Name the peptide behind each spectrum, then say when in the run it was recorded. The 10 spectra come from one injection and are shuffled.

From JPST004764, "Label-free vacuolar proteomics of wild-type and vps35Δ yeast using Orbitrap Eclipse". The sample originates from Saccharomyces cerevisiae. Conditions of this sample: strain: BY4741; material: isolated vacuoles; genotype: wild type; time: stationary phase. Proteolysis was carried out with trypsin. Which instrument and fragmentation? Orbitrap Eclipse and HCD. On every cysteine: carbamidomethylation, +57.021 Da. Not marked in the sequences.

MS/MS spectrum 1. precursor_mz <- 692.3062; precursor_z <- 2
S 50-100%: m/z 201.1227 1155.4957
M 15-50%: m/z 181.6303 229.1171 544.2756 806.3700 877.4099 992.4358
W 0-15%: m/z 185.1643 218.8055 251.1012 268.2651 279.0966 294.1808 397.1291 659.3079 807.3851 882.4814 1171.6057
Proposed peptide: DIYDAFDSYFK - high
Ion assignments: a2 201.12; y9 1155.50; y7 877.41; y8 992.44; b2 229.12; y6 806.37; y4 544.28; internal YD 279.10; y2 294.18; y5 659.31; internal SY 251.10
Eluted at 61.6 min

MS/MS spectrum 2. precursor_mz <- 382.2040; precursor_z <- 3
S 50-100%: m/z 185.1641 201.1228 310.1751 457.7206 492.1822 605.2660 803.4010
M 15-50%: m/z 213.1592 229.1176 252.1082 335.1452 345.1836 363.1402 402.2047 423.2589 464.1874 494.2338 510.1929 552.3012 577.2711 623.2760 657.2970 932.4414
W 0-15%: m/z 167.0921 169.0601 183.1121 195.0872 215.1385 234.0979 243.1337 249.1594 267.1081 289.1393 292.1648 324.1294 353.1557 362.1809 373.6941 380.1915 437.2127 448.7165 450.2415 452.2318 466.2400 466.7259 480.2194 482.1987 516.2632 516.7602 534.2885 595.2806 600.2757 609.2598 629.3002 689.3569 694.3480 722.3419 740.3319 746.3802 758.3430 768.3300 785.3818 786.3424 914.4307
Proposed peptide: IVEGGHEIYK - high
Ion assignments: a2 185.16; y7 803.40; y8-18^2 457.72; internal VE-28 201.12; y2 310.18; y8 932.44; y7^2 402.20; y4 552.30; y5^2 345.18; y3 423.26; internal VE 229.12; b2 213.16; internal GGH 252.11; y8^2 466.73; y4-18 534.29; internal GHE 324.13; y8-18 914.43; internal HE 267.11; y6 746.38; y5 689.36; y6^2 373.69; b7 722.34; y2-18 292.16; internal HEI 380.19; internal GHEI 437.21; internal HEI-18 362.18; internal GH 195.09; y9^2 isotope 516.76; y9^2 516.26; internal EI 243.13; internal GH-28 167.09; a7 694.35; internal EI-28 215.14
Eluted at 13.0 min

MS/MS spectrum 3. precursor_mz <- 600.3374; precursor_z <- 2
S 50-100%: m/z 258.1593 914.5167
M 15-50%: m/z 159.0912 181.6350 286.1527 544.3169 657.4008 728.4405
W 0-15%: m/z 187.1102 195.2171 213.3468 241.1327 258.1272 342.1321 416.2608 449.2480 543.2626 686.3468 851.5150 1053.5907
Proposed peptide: WVWAIQGAIR - high
Ion assignments: y8 914.52; a2 258.16; y7 728.44; y6 657.40; y5 544.32; b2 286.15; imm(W) 159.09; y8-17^2 449.25; b4 543.26; y4 416.26
Eluted at 55.5 min

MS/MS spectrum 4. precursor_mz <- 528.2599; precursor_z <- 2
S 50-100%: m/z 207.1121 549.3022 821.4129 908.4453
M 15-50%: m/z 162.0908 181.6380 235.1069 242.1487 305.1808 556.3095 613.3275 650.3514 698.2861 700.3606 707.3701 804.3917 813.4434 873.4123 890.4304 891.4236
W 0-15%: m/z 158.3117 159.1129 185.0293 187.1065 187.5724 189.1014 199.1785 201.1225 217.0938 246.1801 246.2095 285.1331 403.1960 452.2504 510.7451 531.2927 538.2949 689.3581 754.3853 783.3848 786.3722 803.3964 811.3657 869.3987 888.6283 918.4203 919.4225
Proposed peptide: FSNGTPFGTK - high
Ion assignments: y5 549.30; y8 821.41; y9 908.45; a2 207.11; y7 707.37; b2 235.11; y9-17 891.42; y3 305.18; y8-17 804.39; y9-18 890.43; y6 650.35; y8-18 803.40; y7-18 689.36; internal GTPF 403.20; y5-18 531.29; y4 452.25; b2-18 217.09
Eluted at 22.0 min

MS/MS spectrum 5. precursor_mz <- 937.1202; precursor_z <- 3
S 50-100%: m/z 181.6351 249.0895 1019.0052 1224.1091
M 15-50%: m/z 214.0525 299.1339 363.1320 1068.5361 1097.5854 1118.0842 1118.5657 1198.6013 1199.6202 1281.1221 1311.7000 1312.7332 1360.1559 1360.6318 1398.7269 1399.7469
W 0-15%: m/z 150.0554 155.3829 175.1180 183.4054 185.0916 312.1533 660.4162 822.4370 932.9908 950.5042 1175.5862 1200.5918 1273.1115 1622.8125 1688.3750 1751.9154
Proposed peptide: TM(+15.99)NPDVVGDIESHSITFQQFSTAIR - high
Ion assignments: y22^2 1224.11; b2 249.09; y18^2 1019.01; y19^2 1068.54; y23^2 1281.12; b3 363.13; y10 1198.60; y12 1398.73; y20^2 1118.08; y11 1311.70; y9 1097.59; b3-64 299.13; y1 175.12; y16^2 932.99; y7 822.44; y8 950.50; y14 1622.81; y21^2 1175.59; internal PDV 312.15; b2-64 185.09
Eluted at 58.9 min

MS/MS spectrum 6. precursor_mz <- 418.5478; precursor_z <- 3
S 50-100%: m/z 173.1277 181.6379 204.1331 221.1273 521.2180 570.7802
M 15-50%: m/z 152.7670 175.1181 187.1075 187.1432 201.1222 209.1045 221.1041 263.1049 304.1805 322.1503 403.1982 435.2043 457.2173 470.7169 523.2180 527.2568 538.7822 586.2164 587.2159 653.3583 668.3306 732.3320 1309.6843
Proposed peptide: LSLAHM(+15.99)AEHTK - high
Ion assignments: a2 173.13; y10^2 570.78; y8^2 470.72; b2 201.12; y6-64 668.33; y6 732.33; b8^2 435.20; y9^2 527.26
Eluted at 8.0 min

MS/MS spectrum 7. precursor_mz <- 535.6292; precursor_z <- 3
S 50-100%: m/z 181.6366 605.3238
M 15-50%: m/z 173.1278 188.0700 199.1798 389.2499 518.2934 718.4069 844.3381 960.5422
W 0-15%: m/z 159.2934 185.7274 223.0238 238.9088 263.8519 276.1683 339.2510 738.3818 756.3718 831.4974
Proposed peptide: SLETTLEIISEITR - high
Ion assignments: y5 605.32; y6 718.41; a2 173.13; y4 518.29; y8 960.54; y3 389.25; y7 831.50; b7-18 756.37; y2 276.17
Eluted at 63.3 min

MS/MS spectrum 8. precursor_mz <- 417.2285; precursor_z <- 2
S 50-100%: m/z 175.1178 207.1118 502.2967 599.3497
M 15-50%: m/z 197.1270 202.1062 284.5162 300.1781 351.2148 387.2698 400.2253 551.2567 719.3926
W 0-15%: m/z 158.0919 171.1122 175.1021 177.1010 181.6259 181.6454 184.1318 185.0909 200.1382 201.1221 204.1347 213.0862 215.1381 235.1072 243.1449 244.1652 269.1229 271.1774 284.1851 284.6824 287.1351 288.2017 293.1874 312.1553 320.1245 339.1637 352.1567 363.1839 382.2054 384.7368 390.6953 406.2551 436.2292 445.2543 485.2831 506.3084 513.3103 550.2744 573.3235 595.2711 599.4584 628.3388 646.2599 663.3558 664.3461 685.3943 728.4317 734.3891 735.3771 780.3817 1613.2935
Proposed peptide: AYPDVLR - fairly high
Ion assignments: y5 599.35; y1 175.12; a2 207.11; y4 502.30; y5^2 300.18; y3 387.27; internal PD 213.09; internal PDV 312.16; internal PD-28 185.09; y1-17 158.09; y2 288.20; b2 235.11; y2-17 271.18
Eluted at 25.6 min

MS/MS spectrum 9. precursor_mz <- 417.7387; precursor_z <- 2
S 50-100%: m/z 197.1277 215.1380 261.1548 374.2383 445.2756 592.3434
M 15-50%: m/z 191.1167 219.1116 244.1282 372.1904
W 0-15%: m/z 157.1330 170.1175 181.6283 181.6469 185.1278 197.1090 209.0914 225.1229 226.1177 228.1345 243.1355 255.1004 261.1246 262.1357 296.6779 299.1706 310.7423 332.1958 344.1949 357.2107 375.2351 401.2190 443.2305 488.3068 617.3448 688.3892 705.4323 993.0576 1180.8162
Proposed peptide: ELFAINK - high
Ion assignments: y2 261.15; y4 445.28; a2 215.14; y5 592.34; y3 374.24; b3-18 372.19; y2-17 244.13; internal FA-28 191.12; internal FA 219.11; b2-18 225.12; internal AI-28 157.13; b2 243.14; y5^2 296.68; internal AIN 299.17; internal IN 228.13; internal LFA 332.20; b4-18 443.23; y3-17 357.21; y6 705.43; internal AI 185.13
Eluted at 30.5 min

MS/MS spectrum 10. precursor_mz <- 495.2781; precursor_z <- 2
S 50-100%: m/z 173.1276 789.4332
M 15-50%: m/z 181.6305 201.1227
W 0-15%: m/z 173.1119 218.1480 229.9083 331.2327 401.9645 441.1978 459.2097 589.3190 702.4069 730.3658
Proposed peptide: SISLEELAK - high
Ion assignments: a2 173.13; y7 789.43; b2 201.12; y5 589.32; internal SLEE 459.21; y6 702.41; y3 331.23; y2 218.15
Eluted at 36.4 min